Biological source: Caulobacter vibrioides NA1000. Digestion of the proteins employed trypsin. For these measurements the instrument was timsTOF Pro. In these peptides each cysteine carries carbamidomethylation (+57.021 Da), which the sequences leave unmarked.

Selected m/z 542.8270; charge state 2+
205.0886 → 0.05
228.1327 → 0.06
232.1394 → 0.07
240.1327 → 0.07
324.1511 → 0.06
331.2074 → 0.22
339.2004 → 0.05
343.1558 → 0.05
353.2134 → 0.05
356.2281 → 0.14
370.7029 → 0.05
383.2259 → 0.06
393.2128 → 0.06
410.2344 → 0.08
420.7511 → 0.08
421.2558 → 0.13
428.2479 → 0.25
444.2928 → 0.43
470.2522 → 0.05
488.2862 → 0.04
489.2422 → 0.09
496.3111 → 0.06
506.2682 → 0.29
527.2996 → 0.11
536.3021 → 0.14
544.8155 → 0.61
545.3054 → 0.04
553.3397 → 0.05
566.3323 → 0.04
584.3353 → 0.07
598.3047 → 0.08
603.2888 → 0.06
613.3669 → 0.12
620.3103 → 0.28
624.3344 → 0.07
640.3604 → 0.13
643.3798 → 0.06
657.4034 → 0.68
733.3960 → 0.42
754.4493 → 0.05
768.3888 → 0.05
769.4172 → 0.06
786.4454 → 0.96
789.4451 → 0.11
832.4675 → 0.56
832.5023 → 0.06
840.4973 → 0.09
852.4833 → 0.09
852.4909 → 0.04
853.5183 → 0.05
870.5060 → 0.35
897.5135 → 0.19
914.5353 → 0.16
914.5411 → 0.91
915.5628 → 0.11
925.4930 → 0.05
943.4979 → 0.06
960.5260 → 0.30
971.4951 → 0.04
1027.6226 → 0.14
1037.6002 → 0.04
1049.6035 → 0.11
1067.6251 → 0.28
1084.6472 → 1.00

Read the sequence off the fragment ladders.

From precursor m/z 542.8270 and charge 2+, the neutral mass comes to 1083.639 Da.

In the y series, reading runs from the C-terminus and begins at water plus a proton (19.018):
y2 232.1394: +213.1216 = a mass that would fit G + R, or N + V
y3 331.2074: +99.0680 = V
y4 444.2928: +113.0854 = L/I
y6 657.4034: +213.1106 = a mass that would fit G + R, or N + V
y7 786.4454: +129.0420 = E
y8 914.5411: +128.0957 = K
y9 1027.6226: +113.0815 = L/I
How far from the last y ion to MH+? 57.02 = G

b ions, from the N-terminus, starting at a proton (1.007):
b(n) 428.2479: +427.2406 = a gap, not read here
b(n) 754.4493: +326.2014 = a gap, not read here
b(n) 853.5183: +99.0690 = V
From the end of the b ladder to the whole peptide (MH+, less water): 213.12 = a mass that would fit G + R, or N + V

Reading, N- to C-terminus: GLKE<gap 213.1106>LV<gap 213.1216> (unresolved stretches are given as masses). Read L as L or I.

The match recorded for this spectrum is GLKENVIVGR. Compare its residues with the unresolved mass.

213.1106 = NV (calculated 213.111)
213.1216 = GR (calculated 213.123)
The peptide's calculated mass is 1083.640 Da.

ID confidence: 99%
Labelled peaks:
232.1394,y_2
331.2074,y_3
410.2344,b_4-18
428.2479,b_4
444.2928,y_4
624.3344,b_6-17
657.4034,y_6
754.4493,b_7
769.4172,y_7-17
786.4454,y_7
853.5183,b_8
897.5135,y_8-17
914.5411,y_8
1027.6226,y_9
1084.6472,p